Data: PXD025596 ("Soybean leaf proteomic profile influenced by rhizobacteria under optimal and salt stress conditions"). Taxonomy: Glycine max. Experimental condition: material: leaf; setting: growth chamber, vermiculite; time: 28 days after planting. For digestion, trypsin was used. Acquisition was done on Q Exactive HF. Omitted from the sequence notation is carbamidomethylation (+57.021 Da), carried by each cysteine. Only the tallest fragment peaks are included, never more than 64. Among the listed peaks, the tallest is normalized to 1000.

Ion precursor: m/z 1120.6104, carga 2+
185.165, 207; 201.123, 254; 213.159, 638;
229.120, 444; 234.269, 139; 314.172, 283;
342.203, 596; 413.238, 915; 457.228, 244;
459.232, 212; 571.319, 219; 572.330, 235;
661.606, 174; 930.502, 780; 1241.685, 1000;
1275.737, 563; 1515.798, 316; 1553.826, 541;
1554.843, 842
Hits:
1) IVEAIAETTAPLTPMEELLAK [strong, 90%]
PTMs: none
Molecular formula: C100H170N22O33S
Theoretical neutral mass: 2239.2021 Da
Share of listed intensity explained: 59%
Bonds covered: 5 of 20
Taxon: Glycine max
Precursor neutral mass: 2239.206 Da
Stretches of unproven order: I1-V2, I5-A10, P11-T13, P14-K21
Annotated peaks:
| m/z | ion |
|---|---|
| 930.50 | y8 |
| 1241.69 | y11 |
| 213.16 | b2 |
| 342.20 | b3 |
| 413.24 | b4 |
| 201.12 | y2-NH3 |
| 185.17 | a2 |
| 229.12 | internal VE |
| 314.17 | internal EAI |